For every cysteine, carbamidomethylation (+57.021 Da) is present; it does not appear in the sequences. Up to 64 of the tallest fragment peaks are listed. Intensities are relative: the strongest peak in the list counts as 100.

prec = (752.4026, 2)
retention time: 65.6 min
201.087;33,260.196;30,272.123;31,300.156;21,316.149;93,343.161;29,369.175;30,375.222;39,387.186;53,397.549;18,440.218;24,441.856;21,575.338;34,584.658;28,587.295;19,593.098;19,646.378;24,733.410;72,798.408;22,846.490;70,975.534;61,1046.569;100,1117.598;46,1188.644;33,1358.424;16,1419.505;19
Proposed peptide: SVEAAAELSAK[Lactyl]DLK
Estimated confidence: medium
Observed mass: 1502.791 Da
Annotation:
201.087;33 int EA,260.196;30 y_2,272.123;31 int EAA,300.156;21 int VEA,316.149;93 b_3,343.161;29 int EAAA,369.175;30 b_4-H2O,375.222;39 y_3,387.186;53 b_4,397.549;18 ?,440.218;24 b_5-H2O,441.856;21 ?,575.338;34 y_4,584.658;28 ?,587.295;19 ?,593.098;19 ?,646.378;24 y_5,733.410;72 y_6,798.408;22 ?,846.490;70 y_7,975.534;61 y_8,1046.569;100 y_9,1117.598;46 y_10,1188.644;33 y_11,1358.424;16 ?,1419.505;19 ?

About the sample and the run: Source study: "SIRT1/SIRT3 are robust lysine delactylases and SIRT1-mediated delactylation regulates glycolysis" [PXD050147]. The sample material stems from Homo sapiens. The study asks whether the sirtuins SIRT1 and SIRT3 remove lysine lactylation (Kla) and which proteins they target. Proteins from wild-type, SIRT1 knockout and SIRT3 knockout HepG2 cells were digested, and lactylated or acetylated peptides were enriched with pan-specific antibodies and quantified. Sample conditions: strain: HepG2; material: cells; health: hepatoblastoma; genotype: SIRT1 knockout; extract: lysine lactylation peptide enrichment (pan anti-Kla). The digesting enzyme was trypsin. Instrument: Q Exactive HF; fragmentation: HCD.